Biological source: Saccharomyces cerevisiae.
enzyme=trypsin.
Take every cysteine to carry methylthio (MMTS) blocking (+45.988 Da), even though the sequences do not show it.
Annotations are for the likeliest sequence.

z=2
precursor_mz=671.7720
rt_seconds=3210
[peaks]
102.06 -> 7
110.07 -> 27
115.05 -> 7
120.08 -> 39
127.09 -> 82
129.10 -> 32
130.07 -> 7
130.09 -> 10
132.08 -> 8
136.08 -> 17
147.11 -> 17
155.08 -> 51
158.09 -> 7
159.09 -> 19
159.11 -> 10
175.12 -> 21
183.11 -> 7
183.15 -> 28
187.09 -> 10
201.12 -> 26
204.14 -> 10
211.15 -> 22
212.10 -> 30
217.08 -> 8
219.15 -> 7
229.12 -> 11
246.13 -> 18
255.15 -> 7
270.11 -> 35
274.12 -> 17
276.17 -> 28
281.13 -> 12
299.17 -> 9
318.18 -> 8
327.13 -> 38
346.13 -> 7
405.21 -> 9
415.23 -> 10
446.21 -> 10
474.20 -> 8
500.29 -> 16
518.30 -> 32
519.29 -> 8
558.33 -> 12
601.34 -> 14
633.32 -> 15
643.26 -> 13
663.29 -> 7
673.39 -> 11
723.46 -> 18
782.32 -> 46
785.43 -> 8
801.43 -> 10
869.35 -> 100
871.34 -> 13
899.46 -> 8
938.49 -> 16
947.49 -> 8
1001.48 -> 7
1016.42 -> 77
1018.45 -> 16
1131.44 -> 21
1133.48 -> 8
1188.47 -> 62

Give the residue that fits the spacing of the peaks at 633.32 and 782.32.
The separation is 149.00, consistent with cysteine (C) with methylthio (MMTS) blocking at residue mass 149.00.

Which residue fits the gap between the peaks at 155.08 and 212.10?
A gap of 57.02 fits glycine (G), residue mass 57.02.

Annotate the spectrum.
175.12 = y1 +R | 276.17 = y2 +T | 405.21 = y3 +E | 518.30 = y4 +L | 633.32 = y5 +D | 782.32 = y6 +C | 869.35 = y7 +S | 1016.42 = y8 +F | 1131.44 = y9 +D | 1188.47 = y10 +G | 155.08 = b2 +GP | 212.10 = b3 +G | 327.13 = b4 +D | 474.20 = b5 +F | 158.09 = y1-NH3 | 500.29 = y4-H2O | 127.09 = a2 | 446.21 = a5 | 201.12 = internal-DL-CO | 229.12 = internal-DL | 270.11 = internal-PGD | 102.06 = imm E | 120.08 = imm F

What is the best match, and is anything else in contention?
GPGDFSCDLETR - confident, 99%

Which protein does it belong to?
Probable ATP-dependent permease (ADP1, P25371), residues 259 to 270.

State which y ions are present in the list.
y1, y2, y3, y4, y5, y6, y7, y8, y9 and y10.

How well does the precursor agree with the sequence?
Theoretical m/z 671.7737; mass error -2.6 ppm.